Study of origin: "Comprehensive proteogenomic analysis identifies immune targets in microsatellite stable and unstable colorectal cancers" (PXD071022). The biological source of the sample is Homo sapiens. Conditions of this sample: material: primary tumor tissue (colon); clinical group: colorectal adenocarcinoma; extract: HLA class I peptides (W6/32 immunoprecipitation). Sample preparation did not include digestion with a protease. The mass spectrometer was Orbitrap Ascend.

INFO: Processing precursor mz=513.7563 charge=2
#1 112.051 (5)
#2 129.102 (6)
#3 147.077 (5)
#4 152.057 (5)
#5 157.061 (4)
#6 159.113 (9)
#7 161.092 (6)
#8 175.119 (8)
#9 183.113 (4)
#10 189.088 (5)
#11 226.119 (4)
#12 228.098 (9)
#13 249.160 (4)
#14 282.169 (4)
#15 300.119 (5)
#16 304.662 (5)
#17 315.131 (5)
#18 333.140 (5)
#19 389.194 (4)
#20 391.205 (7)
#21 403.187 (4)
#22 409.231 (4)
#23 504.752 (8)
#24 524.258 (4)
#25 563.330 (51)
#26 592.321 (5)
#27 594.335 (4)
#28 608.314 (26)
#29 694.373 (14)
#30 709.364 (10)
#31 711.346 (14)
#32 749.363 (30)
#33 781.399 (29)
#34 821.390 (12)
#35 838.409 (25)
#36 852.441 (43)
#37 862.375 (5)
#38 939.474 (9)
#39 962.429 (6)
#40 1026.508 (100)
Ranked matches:
1. SSASMPYKR (prob. 0.99)
Mods: none
Chemical formula: C43H71N13O14S
Monoisotopic mass: 1025.4964 Da
Precursor error: +1.6 ppm
Matched intensity: 59%
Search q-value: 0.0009
Organism: Homo sapiens
Matched peaks: prec+ (1026.508), y4+ (563.330), y7+ (852.441), y6+ (781.399), y5+ (694.373), y8+ (939.474), b3-H2O+ (228.098), prec-H2O++ (504.752), y1+ (175.119), y6++ (391.205), b4-H2O+ (315.131), b4+ (333.140), a2+ (147.077), b2-H2O+ (157.061), y4++ (282.169)